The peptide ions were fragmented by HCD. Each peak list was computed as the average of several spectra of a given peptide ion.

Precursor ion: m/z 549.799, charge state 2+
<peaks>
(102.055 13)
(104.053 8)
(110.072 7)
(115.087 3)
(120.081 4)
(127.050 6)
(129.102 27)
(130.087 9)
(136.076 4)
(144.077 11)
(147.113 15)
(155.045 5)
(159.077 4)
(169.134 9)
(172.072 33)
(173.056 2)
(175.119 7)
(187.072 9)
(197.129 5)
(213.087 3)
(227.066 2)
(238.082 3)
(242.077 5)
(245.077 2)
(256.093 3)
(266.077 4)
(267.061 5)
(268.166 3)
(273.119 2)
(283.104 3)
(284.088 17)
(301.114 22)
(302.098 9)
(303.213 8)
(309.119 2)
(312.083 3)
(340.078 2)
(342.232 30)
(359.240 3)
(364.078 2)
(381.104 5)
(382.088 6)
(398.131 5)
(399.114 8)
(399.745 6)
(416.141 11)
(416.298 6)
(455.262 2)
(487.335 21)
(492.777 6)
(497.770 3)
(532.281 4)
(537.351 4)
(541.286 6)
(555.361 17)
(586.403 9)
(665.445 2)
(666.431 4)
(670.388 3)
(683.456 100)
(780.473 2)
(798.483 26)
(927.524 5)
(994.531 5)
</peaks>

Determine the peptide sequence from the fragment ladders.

The precursor at m/z 549.799 with charge 2+ has a neutral mass of 1097.583 Da.

y ions in order from the C-terminus, measured from water plus a proton (19.018):
y1 147.113: +128.095 = K
y2 303.213: +156.100 = R
y3 416.298: +113.085 = L/I
y4 487.335: +71.037 = A
y5 586.403: +99.068 = V
y6 683.456: +97.053 = P
y7 798.483: +115.027 = D
y8 927.524: +129.041 = E
Subtract the last y ion from the whole peptide (MH+): 171.07 = tentatively G + N, order unknown

b-ion ladder, read starting at the N-terminus, from a single proton (1.007):
b2 172.072: +171.065 = tentatively G + N, order unknown
b3 301.114: +129.042 = E
b4 416.141: +115.027 = D

Combined: {171.065}EDPVALRK. These steps give only the mass of each gap. Mass does not tell L from I, so L stands for either.

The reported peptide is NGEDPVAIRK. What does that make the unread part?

The gap of 171.065 is NG, calculated 171.064.
The whole peptide comes to 1097.583 Da, against 1097.583 measured.

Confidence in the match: near certain, 99%
Identified fragments: 102.055 is immonium E, 129.102 is y1-H2O, 130.087 is y1-NH3, 144.077 is a2, 147.113 is y1, 155.045 is b2-NH3, 159.077 is internal GE-CO, 169.134 is internal PV-CO, 172.072 is b2, 187.072 is internal GE, 197.129 is internal PV, 213.087 is internal DP, 227.066 is internal ED-H2O, 245.077 is internal ED, 268.166 is internal PVA, 273.119 is a3, 283.104 is b3-H2O, 284.088 is b3-NH3, 301.114 is b3, 302.098 is internal GED, 303.213 is y2, 342.232 is y6 2+, 398.131 is b4-H2O, 399.114 is b4-NH3, 399.745 is y7 2+, 416.141 is b4, 416.298 is y3, 455.262 is y8-H2O 2+, 487.335 is y4, 492.777 is y9 2+, 537.351 is internal PVAIR, 541.286 is precursor-NH3 2+, 586.403 is y5, 666.431 is y6-NH3, 683.456 is y6, 780.473 is y7-H2O, 798.483 is y7, 927.524 is y8